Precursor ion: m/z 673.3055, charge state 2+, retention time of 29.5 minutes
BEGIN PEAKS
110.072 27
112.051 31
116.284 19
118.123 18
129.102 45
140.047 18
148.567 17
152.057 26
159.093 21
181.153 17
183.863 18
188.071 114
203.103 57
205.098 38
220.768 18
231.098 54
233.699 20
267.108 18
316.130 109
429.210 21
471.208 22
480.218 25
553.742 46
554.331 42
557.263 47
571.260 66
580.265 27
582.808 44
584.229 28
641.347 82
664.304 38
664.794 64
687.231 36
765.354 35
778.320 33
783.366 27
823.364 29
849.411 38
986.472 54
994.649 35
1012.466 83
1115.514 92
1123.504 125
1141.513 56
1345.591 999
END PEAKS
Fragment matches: 110.072 (imm(H)); 159.093 (imm(W)); 203.103 (a2); 205.098 (y1); 231.098 (b2); 316.130 (y2-H2O); 571.260 (b10++); 584.229 (b5); 664.304 (precursor-H2O++); 664.794 (precursor-NH3++); 765.354 (b7-H2O); 783.366 (b7); 849.411 (y7); 986.472 (y8); 1012.466 (b9); 1115.514 (y9); 1123.504 (b10-H2O); 1141.513 (b10)
Candidate peptides: {"TEEHSKATQEW": 0.99}
PTMs: none
Elemental formula: C57H84N16O22
Matched intensity: 35%
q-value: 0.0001
From protein: Nuclear mitotic apparatus protein 1 (NUMA1, Q14980)

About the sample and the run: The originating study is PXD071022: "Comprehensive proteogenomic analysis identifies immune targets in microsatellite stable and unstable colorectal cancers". Sample organism: Homo sapiens. Sample conditions: material: primary tumor tissue (sigmoid colon); clinical group: colon adenocarcinoma; extract: HLA class I peptides (W6/32 immunoprecipitation). A protease was not used on the sample before the peptides were measured. The instrument in this experiment was Orbitrap Ascend.